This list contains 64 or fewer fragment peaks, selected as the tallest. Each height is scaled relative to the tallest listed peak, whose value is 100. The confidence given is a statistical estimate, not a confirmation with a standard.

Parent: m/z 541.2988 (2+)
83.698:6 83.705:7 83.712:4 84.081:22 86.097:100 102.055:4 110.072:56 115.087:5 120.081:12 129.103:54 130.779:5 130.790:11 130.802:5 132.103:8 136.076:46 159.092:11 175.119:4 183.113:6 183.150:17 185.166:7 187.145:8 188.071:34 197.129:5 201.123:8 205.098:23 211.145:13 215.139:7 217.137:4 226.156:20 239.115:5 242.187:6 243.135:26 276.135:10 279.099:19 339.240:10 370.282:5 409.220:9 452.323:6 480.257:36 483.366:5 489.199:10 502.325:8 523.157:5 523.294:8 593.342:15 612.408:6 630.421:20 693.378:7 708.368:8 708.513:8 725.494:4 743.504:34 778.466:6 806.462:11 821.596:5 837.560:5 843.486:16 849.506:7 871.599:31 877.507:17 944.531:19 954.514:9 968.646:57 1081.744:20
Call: HTARVGALAW
Confidence: 99%
Alternative assignments: none close
Modified residues: none | Calculated monoisotopic mass: 1080.5829 Da | Error: +0.2 ppm | Intensity explained: 29% | Bonds covered: 5 of 9 | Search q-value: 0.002
Ion assignments: imm L/I = 86.097, imm H = 110.072, y1 = 205.098, y9 = 944.531, b9 = 877.507, y8 = 843.486, imm W = 159.092, b8 = 806.462, y2 = 276.135, b7 = 693.378, a9 = 849.506, a8 = 778.466, b2 = 239.115

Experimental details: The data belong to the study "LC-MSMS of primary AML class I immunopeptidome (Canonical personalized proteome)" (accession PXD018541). Sample: Homo sapiens. Experimental condition: material: leukemic blasts; clinical group: acute myeloid leukemia; extract: MHC class I peptides. No protease step here; the peptides were measured undigested. Tandem mass spectra were obtained on Q Exactive HF.